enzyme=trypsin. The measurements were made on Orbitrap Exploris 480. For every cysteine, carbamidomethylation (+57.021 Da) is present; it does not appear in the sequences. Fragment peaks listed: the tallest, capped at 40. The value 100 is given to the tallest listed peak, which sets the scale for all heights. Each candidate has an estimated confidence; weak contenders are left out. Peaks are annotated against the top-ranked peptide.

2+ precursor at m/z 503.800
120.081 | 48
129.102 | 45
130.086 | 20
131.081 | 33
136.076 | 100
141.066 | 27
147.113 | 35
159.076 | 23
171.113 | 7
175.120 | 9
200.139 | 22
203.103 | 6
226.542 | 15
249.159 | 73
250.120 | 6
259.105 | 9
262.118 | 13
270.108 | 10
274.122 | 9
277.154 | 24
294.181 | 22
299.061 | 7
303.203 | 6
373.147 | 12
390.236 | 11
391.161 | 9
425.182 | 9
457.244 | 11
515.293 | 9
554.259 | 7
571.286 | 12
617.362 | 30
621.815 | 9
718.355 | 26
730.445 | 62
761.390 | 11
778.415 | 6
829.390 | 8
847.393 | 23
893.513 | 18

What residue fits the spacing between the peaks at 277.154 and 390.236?
It works out to 113.082, which fits leucine or isoleucine (L/I) (residue mass 113.084).

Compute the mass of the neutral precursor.
Neutral mass = 2 × (m/z − 1.00728) = 1005.585 Da.

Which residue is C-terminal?
K = lysine.

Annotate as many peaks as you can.
147.113 is y1, 303.203 is y3, 730.445 is y7, 893.513 is y8, 277.154 is b2, 390.236 is b3, 617.362 is b5, 129.102 is y1-H2O, 130.086 is y1-NH3, 249.159 is a2, 259.105 is internal NSG, 136.076 is Imm-Y

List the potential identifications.
LYLINSGVK (confident, 99%)
Probably mixed in: GTEFNYFK [z=2] - 159.076 is b2, 294.181 is y2, 457.244 is y3, 571.286 is y4, 718.355 is y5, 847.393 is y6